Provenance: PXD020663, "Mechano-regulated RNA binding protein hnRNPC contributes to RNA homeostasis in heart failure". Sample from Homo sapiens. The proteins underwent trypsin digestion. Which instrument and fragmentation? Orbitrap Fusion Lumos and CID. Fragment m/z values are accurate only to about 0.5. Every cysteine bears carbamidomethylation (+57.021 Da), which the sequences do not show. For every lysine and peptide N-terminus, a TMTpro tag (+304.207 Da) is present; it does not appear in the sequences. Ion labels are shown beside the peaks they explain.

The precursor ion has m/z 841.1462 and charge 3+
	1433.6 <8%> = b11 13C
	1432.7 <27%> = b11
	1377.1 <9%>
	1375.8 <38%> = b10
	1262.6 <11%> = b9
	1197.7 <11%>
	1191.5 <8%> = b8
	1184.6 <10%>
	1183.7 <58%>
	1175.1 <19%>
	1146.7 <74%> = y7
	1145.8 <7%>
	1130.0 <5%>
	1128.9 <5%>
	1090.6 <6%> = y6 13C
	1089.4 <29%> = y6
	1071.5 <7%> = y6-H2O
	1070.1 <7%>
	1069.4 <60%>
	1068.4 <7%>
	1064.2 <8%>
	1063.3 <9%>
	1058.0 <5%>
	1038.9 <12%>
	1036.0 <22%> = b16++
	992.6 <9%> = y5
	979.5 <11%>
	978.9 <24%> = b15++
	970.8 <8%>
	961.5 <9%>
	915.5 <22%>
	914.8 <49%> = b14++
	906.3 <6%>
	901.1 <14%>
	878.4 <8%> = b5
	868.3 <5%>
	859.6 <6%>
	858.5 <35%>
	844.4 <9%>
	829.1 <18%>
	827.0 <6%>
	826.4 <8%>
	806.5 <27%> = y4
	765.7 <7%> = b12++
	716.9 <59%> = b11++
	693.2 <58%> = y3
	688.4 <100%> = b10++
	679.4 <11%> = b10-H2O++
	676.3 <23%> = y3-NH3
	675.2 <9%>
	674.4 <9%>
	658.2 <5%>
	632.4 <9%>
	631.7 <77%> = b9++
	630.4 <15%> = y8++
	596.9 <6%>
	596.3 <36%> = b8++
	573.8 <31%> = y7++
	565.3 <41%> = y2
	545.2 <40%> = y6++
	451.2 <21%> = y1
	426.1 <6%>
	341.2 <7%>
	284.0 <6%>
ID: RQFAAQANAIGPWIQNK
Est. probability: 0.99
Close rivals: n/a
Theoretical neutral mass: 2520.4211 Da
Precursor mass error: -1.7 ppm
Share of listed intensity explained: 66%
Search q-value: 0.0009